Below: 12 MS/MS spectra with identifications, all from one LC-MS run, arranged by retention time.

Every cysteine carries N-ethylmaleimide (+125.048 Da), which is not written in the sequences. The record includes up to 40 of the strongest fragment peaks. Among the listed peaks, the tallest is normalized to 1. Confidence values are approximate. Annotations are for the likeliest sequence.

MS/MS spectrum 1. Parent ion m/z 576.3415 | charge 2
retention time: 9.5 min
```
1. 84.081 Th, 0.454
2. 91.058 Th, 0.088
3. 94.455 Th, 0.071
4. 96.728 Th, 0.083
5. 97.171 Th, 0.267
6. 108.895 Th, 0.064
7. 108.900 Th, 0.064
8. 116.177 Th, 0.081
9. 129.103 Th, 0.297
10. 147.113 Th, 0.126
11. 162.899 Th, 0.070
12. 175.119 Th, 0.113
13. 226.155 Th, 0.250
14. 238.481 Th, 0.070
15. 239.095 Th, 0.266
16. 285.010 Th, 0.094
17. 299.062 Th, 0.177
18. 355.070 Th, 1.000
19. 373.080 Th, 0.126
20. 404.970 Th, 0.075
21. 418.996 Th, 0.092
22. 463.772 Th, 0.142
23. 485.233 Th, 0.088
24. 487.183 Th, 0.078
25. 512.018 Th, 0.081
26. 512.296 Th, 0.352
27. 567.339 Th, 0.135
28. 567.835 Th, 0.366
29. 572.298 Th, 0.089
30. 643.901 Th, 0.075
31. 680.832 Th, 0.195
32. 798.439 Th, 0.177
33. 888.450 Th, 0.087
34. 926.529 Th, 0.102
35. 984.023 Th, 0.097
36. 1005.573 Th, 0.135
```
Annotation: 147.113 [y1+] | 798.439 [y7+] | 926.529 [y8+] | 463.772 [y8++] | 512.296 [y9++] | 226.155 [b2+] | 1005.573 [b9+] | 129.103 [y1-H2O+] | 567.339 [parent-H2O++] | 567.835 [parent-NH3++] | 84.081 [Imm-K-NH3]
Potential peptides:
1) KPKPEKPAEK (confidence 0.90)
Calculated monoisotopic mass: 1150.6710 Da | Precursor mass error: -2.2 ppm

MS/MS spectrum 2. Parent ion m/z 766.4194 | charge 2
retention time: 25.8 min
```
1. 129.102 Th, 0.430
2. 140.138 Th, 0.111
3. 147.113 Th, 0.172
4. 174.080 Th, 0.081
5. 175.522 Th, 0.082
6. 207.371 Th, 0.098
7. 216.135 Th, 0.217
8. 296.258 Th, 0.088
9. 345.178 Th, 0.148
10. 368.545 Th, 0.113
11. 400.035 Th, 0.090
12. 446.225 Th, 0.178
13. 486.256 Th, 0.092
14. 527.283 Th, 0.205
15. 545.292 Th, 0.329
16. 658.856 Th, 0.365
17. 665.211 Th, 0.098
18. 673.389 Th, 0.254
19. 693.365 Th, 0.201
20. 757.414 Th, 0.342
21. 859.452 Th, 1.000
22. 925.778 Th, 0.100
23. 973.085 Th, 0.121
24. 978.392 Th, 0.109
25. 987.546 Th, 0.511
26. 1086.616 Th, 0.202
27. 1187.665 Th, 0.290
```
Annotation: 147.113 [y1+] | 859.452 [y8+] | 987.546 [y9+] | 1086.616 [y10+] | 1187.665 [y11+] | 658.856 [y12++] | 216.135 [b2+] | 345.178 [b3+] | 446.225 [b4+] | 545.292 [b5+] | 673.389 [b6+] | 693.365 [b13++] | 129.102 [y1-H2O+] | 527.283 [b5-H2O+] | 757.414 [parent-H2O++]
Potential peptides:
1) SKETVKPTVNTAEK (confidence 0.90)
Calculated monoisotopic mass: 1530.8253 Da | Precursor mass error: -0.7 ppm | Protein match: E3 SUMO-protein ligase RanBP2 (Nup358, A0A0B4K7J2)

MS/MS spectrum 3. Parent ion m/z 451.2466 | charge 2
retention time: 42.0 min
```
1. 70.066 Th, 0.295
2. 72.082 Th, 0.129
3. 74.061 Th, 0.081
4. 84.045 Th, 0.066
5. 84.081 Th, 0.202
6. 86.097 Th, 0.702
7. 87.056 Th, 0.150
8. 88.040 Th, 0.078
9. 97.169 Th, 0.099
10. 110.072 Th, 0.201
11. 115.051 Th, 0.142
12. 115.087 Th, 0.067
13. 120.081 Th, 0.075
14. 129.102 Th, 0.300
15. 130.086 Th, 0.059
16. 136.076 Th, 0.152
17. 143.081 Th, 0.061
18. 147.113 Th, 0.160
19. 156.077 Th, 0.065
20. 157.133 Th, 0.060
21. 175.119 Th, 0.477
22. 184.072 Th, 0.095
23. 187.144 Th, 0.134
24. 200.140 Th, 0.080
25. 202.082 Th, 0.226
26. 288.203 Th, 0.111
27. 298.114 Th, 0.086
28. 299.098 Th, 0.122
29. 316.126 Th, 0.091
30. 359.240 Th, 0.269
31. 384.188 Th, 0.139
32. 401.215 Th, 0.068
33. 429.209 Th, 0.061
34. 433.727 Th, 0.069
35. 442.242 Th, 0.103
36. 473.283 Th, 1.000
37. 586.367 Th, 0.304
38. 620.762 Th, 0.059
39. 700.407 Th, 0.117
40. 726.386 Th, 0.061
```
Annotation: 175.119 [y1+] | 288.203 [y2+] | 359.240 [y3+] | 473.283 [y4+] | 586.367 [y5+] | 700.407 [y6+] | 115.051 [b2+] | 202.082 [b3+] | 316.126 [b4+] | 429.209 [b5+] | 184.072 [b3-H2O+] | 298.114 [b4-H2O+] | 299.098 [b4-NH3+] | 87.056 [a2+] | 401.215 [a5+] | 442.242 [parent-H2O++] | 86.097 [Imm-L/I]
Potential peptides:
1) GGSNINAIR (confidence 0.99)
Calculated monoisotopic mass: 900.4777 Da | Precursor mass error: +1.0 ppm

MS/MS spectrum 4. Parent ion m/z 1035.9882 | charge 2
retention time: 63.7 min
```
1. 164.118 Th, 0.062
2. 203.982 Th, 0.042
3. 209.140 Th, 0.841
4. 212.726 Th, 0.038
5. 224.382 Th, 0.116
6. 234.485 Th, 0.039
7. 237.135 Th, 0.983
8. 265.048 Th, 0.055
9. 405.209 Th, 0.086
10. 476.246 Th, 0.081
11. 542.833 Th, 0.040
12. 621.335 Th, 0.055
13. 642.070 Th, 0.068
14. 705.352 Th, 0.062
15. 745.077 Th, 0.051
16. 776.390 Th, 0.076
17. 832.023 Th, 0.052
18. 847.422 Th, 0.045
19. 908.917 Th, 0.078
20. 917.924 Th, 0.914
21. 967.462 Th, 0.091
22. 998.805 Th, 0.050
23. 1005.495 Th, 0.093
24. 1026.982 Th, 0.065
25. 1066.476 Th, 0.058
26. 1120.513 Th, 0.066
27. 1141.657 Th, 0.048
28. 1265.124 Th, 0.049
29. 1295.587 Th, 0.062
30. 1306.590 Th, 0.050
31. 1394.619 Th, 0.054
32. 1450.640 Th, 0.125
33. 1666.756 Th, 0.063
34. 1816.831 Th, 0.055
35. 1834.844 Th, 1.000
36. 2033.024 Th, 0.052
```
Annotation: 405.209 [y4+] | 476.246 [y5+] | 705.352 [y8+] | 776.390 [y9+] | 847.422 [y10+] | 1005.495 [y12+] | 1120.513 [y13+] | 1306.590 [y15+] | 1450.640 [y17+] | 1834.844 [y21+] | 917.924 [y21++] | 967.462 [y22++] | 237.135 [b2+] | 621.335 [b6+] | 1066.476 [b11+] | 1295.587 [b14+] | 1666.756 [b19+] | 1816.831 [y21-H2O+] | 908.917 [y21-H2O++] | 209.140 [a2+] | 1026.982 [parent-H2O++]
Potential peptides:
1) HVPSSLGSGEDSAAATGAASGNK (confidence 0.99)
Calculated monoisotopic mass: 2069.9614 Da | Precursor mass error: +0.2 ppm | Protein match: Pleckstrin homology domain-containing family F member 1 homolog (rush, O76902)

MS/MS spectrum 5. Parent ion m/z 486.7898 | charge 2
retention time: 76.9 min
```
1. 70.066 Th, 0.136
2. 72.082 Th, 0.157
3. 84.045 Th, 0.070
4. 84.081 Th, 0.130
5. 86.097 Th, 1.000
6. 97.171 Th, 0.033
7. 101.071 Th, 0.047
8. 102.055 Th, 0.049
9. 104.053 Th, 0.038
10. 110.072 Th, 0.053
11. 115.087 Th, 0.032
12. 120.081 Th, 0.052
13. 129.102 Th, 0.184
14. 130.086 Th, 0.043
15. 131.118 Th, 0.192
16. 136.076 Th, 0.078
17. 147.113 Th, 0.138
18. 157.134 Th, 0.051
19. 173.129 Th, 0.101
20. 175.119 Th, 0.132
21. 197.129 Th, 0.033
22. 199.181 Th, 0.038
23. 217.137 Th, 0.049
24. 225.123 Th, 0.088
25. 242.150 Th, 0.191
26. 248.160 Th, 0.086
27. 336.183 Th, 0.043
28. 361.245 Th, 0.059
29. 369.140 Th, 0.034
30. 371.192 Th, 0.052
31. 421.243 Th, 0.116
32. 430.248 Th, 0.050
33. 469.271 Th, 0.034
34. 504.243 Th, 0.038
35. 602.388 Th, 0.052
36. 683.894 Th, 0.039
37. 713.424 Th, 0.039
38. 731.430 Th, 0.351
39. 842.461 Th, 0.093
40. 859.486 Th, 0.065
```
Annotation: 147.113 [y1+] | 248.160 [y2+] | 361.245 [y3+] | 602.388 [y5+] | 731.430 [y6+] | 859.486 [y7+] | 430.248 [y7++] | 242.150 [b2+] | 371.192 [b3+] | 129.102 [y1-H2O+] | 130.086 [y1-NH3+] | 713.424 [y6-H2O+] | 842.461 [y7-NH3+] | 421.243 [y7-H2O++] | 225.123 [b2-NH3+] | 84.045 [Imm-E-H2O] | 84.081 [Imm-K-NH3] | 86.097 [Imm-L/I] | 101.071 [Imm-Q] | 102.055 [Imm-E]
Potential peptides:
1) LQEQLLTK (confidence 0.99)
Calculated monoisotopic mass: 971.5651 Da | Precursor mass error: -0.1 ppm | Protein match: Golgi microtubule-associated protein, isoform D (Gmap, A0A4D6K5M0)

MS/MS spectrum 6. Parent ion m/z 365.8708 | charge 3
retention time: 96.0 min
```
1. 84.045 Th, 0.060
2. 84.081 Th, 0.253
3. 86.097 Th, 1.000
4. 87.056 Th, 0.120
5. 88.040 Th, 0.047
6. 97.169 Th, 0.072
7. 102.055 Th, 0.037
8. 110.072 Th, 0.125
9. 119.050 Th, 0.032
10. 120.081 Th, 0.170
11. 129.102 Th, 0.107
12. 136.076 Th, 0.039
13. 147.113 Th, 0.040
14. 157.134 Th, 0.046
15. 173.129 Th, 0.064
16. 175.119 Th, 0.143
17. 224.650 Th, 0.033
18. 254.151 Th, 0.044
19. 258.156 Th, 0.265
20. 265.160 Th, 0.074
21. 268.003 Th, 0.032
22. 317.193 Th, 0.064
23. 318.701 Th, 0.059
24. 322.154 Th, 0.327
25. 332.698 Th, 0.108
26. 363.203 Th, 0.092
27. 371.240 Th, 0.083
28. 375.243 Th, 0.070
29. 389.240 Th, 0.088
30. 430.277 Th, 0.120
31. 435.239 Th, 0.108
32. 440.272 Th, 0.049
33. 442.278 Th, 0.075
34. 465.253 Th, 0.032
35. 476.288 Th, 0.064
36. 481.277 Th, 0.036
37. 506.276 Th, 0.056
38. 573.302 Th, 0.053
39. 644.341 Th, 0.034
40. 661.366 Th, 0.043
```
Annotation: 175.119 [y1+] | 322.154 [y2+] | 435.239 [y3+] | 506.276 [y4+] | 363.203 [b3+] | 476.288 [b4+] | 661.366 [b6+] | 258.156 [y2-CH4SO+] | 371.240 [y3-CH4SO+] | 442.278 [y4-CH4SO+] | 573.302 [b5-NH3+] | 644.341 [b6-NH3+] | 84.081 [Imm-K-NH3] | 86.097 [Imm-L/I] | 87.056 [Imm-N] | 120.081 [Imm-F]
Potential peptides:
1) KSFLNAIM[Oxidation]R (confidence 0.99)
Calculated monoisotopic mass: 1094.5907 Da | Precursor mass error: -0.1 ppm | Protein match: Chromodomain-helicase-DNA-binding protein Mi-2 homolog (Mi-2, O97159)

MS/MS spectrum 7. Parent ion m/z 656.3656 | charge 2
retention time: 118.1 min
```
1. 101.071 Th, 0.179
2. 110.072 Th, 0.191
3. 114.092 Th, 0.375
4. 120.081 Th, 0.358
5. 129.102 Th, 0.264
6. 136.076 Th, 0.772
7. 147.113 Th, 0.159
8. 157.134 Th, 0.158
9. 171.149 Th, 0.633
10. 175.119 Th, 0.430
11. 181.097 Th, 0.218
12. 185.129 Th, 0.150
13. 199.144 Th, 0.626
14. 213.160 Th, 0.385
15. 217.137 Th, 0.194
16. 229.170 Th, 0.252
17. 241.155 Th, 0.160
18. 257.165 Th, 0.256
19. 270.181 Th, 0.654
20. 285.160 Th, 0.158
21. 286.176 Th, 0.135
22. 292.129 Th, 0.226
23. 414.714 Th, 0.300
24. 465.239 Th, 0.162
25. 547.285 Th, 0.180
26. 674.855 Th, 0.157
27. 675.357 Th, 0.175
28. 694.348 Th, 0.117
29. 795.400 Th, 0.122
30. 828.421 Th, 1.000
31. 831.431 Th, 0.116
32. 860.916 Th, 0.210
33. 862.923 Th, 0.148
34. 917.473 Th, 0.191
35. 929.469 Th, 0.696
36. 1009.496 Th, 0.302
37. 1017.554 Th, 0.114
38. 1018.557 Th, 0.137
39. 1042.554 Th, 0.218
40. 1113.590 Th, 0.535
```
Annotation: 175.119 [y1+] | 828.421 [y7+] | 414.714 [y7++] | 929.469 [y8+] | 465.239 [y8++] | 1042.554 [y9+] | 1113.590 [y10+] | 199.144 [b2+] | 270.181 [b3+] | 171.149 [a2+] | 157.134 [AI-CO internal] | 185.129 [AI internal] | 286.176 [AIT internal] | 101.071 [Imm-Q]
Potential peptides:
1) VVAITPQEIADR (confidence 0.90)
Calculated monoisotopic mass: 1310.7194 Da | Precursor mass error: -2.1 ppm | Protein match: FI22004p1 (cg7879, Q9W0D6)

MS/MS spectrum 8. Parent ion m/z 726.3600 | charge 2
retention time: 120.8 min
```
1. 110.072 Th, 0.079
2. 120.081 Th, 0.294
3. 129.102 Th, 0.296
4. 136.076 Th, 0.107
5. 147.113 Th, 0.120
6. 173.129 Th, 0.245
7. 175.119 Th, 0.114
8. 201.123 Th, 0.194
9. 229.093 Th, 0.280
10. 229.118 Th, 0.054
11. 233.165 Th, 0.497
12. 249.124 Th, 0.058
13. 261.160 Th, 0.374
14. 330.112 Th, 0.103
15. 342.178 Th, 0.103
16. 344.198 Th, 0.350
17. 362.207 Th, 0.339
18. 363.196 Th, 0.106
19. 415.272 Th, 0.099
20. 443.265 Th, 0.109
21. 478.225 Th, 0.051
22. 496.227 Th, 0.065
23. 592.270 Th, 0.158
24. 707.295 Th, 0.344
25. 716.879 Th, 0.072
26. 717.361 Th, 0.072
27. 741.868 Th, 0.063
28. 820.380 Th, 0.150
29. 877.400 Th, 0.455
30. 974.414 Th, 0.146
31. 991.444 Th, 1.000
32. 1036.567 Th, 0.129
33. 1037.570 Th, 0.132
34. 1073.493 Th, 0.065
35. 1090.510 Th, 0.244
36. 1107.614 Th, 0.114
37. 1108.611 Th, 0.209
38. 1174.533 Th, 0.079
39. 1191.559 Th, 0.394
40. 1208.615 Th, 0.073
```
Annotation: 175.119 [y1+] | 363.196 [y3+] | 478.225 [y4+] | 592.270 [y5+] | 707.295 [y6+] | 820.380 [y7+] | 877.400 [y8+] | 991.444 [y9+] | 496.227 [y9++] | 1090.510 [y10+] | 1191.559 [y11+] | 261.160 [b2+] | 362.207 [b3+] | 974.414 [y9-NH3+] | 1073.493 [y10-NH3+] | 1174.533 [y11-NH3+] | 344.198 [b3-H2O+] | 443.265 [b4-H2O+] | 233.165 [a2+] | 717.361 [parent-H2O++] | 173.129 [TV-CO internal] | 201.123 [TV internal] | 229.118 [LD internal] | 249.124 [FT internal] | 120.081 [Imm-F]
Potential peptides:
1) LFTVNGLDNDSTR (confidence 0.99)
Calculated monoisotopic mass: 1450.7052 Da | Precursor mass error: +0.2 ppm | Protein match: Autophagy-related protein 2 (Atg2, Q9VZX7)

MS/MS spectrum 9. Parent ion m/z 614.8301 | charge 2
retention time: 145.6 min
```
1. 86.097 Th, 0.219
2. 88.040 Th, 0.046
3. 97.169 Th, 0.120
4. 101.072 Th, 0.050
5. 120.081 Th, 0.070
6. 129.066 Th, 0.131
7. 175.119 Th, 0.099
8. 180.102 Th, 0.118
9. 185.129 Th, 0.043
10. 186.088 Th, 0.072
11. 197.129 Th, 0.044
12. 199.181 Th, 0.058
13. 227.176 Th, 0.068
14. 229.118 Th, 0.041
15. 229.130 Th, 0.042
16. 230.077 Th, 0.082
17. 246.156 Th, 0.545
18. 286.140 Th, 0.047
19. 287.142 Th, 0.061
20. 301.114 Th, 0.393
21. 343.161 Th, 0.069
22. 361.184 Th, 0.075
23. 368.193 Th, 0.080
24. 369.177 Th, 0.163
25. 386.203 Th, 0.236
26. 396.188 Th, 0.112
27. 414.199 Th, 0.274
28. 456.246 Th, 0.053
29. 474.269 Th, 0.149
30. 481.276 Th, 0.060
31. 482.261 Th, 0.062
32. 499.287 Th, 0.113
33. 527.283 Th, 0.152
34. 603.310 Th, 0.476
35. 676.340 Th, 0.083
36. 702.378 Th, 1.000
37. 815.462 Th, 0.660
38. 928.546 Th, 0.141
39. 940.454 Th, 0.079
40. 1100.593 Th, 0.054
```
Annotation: 175.119 [y1+] | 246.156 [y2+] | 361.184 [y3+] | 474.269 [y4+] | 603.310 [y5+] | 702.378 [y6+] | 815.462 [y7+] | 928.546 [y8+] | 1100.593 [y10+] | 129.066 [b2+] | 186.088 [b3+] | 301.114 [b4+] | 414.199 [b5+] | 527.283 [b6+] | 229.130 [y2-NH3+] | 396.188 [b5-H2O+] | 101.072 [a2+] | 386.203 [a5+] | 499.287 [a6+] | 199.181 [LL-CO internal] | 227.176 [LL internal] | 229.118 [DL internal] | 230.077 [GGD internal] | 286.140 [GDL internal] | 343.161 [GGDL internal] | 86.097 [Imm-L/I] | 88.040 [Imm-D]
Potential peptides:
1) AGGDLLVELDAR (confidence 0.99)
Calculated monoisotopic mass: 1227.6459 Da | Precursor mass error: -0.2 ppm | Protein match: A-kinase anchor protein 200 (Akap200, Q9VLL3)

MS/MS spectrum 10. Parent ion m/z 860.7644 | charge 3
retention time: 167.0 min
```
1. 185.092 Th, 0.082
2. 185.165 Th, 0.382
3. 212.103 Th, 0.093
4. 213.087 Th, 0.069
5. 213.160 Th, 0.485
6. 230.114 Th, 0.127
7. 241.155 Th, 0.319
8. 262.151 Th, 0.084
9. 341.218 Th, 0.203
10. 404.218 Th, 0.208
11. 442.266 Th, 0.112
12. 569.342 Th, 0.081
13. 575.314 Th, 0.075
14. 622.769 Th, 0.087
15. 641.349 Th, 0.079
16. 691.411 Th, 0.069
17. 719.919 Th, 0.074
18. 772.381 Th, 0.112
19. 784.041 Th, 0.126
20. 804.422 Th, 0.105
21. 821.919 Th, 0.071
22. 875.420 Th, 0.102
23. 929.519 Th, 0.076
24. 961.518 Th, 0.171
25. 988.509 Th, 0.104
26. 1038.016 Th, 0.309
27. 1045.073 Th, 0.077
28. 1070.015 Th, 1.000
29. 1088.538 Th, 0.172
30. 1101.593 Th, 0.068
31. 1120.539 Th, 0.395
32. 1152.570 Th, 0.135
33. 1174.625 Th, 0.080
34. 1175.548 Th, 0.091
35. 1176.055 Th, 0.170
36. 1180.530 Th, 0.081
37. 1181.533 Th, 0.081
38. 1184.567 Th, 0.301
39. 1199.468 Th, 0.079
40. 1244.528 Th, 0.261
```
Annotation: 262.151 [y2+] | 575.314 [y5+] | 804.422 [y7+] | 1070.015 [y17++] | 1120.539 [y18++] | 1184.567 [y19++] | 213.160 [b2+] | 341.218 [b3+] | 442.266 [b4+] | 988.509 [y9-CH4SO+] | 1101.593 [y10-CH4SO+] | 1038.016 [y17-CH4SO++] | 1088.538 [y18-CH4SO++] | 1152.570 [y19-CH4SO++] | 1176.055 [y19-NH3++] | 185.165 [a2+] | 212.103 [QT-H2O internal] | 230.114 [QT internal]
Potential peptides:
1) LVQTPLTDRCYLTM[Oxidation]TQALESR (confidence 0.90)
Calculated monoisotopic mass: 2579.2724 Da | Precursor mass error: -0.4 ppm | Protein match: Dynein heavy chain, cytoplasmic (Dhc64C, P37276)

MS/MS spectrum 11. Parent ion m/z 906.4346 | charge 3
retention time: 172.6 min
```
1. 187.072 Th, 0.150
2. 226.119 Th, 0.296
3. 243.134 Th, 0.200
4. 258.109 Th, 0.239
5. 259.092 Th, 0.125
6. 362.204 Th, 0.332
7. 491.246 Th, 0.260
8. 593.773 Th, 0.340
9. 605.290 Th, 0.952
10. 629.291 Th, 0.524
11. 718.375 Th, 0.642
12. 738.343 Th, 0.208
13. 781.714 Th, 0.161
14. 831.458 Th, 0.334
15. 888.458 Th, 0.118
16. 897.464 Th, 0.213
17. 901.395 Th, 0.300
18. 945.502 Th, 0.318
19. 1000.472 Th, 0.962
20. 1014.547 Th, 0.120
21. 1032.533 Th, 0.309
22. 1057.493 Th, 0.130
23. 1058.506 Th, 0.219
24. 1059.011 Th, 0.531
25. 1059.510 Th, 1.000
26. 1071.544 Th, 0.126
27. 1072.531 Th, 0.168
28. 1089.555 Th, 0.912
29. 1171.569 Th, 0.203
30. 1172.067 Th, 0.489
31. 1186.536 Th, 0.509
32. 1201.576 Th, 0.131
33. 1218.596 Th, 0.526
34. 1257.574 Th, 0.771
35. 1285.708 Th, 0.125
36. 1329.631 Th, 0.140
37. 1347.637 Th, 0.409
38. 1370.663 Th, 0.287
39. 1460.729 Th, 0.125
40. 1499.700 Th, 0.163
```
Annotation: 362.204 [y3+] | 491.246 [y4+] | 605.290 [y5+] | 718.375 [y6+] | 831.458 [y7+] | 945.502 [y8+] | 1032.533 [y9+] | 1089.555 [y10+] | 1218.596 [y11+] | 1347.637 [y12+] | 1460.729 [y13+] | 738.343 [b6+] | 1000.472 [b8+] | 1057.493 [b9+] | 1186.536 [b10+] | 593.773 [b10++] | 1257.574 [b11+] | 629.291 [b11++] | 1370.663 [b12+] | 1499.700 [b13+] | 1071.544 [y10-H2O+] | 1072.531 [y10-NH3+] | 1201.576 [y11-NH3+] | 1329.631 [y12-H2O+] | 187.072 [GE internal] | 243.134 [LE internal] | 258.109 [QE internal] | 259.092 [EE internal]
Potential peptides:
1) LTEHQEYVGEALEEGSNLINESQK (confidence 0.99)
Calculated monoisotopic mass: 2716.2828 Da | Precursor mass error: -0.3 ppm | Protein match: Dystrophin, isoforms A/C/F/G/H (Dys, Q9VDW6)

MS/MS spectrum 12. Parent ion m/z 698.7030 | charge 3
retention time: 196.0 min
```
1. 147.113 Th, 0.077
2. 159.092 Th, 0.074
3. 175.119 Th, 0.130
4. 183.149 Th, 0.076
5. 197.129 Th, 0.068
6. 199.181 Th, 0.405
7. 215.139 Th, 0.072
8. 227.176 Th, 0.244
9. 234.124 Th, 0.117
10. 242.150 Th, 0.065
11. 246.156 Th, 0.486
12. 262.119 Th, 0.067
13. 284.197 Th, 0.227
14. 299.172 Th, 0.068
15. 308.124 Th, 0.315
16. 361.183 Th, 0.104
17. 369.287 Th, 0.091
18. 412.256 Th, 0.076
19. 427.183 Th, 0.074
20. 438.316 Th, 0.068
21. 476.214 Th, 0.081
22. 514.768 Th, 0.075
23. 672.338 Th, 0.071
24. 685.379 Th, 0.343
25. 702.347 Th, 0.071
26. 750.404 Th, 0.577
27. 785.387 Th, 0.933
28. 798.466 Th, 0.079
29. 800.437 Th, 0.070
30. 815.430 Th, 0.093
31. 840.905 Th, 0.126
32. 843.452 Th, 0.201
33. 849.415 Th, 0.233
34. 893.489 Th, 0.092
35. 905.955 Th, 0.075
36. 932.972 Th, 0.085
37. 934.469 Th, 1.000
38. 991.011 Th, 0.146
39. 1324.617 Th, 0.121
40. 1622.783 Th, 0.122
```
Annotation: 175.119 [y1+] | 246.156 [y2+] | 361.183 [y3+] | 476.214 [y4+] | 514.768 [y8++] | 672.338 [y11++] | 785.387 [y13++] | 849.415 [y14++] | 905.955 [y15++] | 934.469 [y16++] | 991.011 [y17++] | 227.176 [b2+] | 284.197 [b3+] | 840.905 [y14-NH3++] | 199.181 [a2+] | 242.150 [LQ internal] | 299.172 [GLQ internal] | 412.256 [LGLQ internal] | 159.092 [Imm-W]
Potential peptides:
1) ILGLQPESLDRIWPDDAR (confidence 0.99)
Calculated monoisotopic mass: 2093.0906 Da | Precursor mass error: -1.6 ppm

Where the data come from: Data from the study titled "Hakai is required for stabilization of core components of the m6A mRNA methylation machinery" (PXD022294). Derived from Drosophila melanogaster. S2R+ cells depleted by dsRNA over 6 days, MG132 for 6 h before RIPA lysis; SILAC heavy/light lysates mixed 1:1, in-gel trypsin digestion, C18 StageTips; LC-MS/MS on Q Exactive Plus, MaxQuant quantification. Recorded for this sample: strain: S2R+; material: cells; genotype: control knockdown (lacZ dsRNA). Proteins were subjected to digestion with trypsin. Spectra from Q Exactive Plus, fragmentation method HCD.